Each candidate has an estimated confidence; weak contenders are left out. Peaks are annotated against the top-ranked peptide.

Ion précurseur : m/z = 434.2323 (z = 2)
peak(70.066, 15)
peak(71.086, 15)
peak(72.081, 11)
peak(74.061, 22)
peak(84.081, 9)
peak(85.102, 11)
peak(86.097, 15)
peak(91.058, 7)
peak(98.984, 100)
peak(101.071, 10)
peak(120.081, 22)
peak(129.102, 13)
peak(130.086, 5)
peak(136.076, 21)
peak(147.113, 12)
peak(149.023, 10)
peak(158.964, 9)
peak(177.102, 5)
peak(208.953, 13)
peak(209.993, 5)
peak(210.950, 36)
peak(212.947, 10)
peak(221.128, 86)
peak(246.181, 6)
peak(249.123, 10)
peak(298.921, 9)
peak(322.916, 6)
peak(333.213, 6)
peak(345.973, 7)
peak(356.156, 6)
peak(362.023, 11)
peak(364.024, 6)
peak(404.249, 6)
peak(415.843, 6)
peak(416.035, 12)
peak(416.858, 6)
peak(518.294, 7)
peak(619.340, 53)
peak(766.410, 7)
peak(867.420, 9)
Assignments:
- y1 +K, 147.113
- y2 +V, 246.181
- y3 +S, 333.213
- y4 +A, 404.249
- y5 +N, 518.294
- y6 +T, 619.340
- y7 +F, 766.410
- b2 +TF, 249.123
- y1-H2O, 129.102
- y1-NH3, 130.086
- a1, 74.061
- a2, 221.128
- Imm-V, 72.081
- Imm-K-NH3, 84.081
- Imm-F, 120.081
Matches:
  TFTNASVK (confidence 99%)
Mods: none
Chemical formula: C38H62N10O13
Precursor mass error: +0.3 ppm
From protein: Glucose/ribitol dehydrogenase family protein (sdr-1, A0A060HH82)
Location: 109-116

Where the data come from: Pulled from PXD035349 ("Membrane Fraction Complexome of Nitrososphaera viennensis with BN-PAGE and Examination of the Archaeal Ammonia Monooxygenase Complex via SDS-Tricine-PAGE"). The origin of the sample is Nitrososphaera viennensis EN76. Recorded for this sample: strain: EN76; material: membrane fraction; medium: freshwater medium with ammonium chloride and pyruvate; setting: continuous bioreactor culture; extract: n-dodecyl-beta-D-maltoside solubilised membrane proteins, gel bands. Proteins were subjected to digestion with trypsin. Run on Q Exactive HF. Where isotope peaks gave a fragment's charge, it was converted to its singly charged m/z.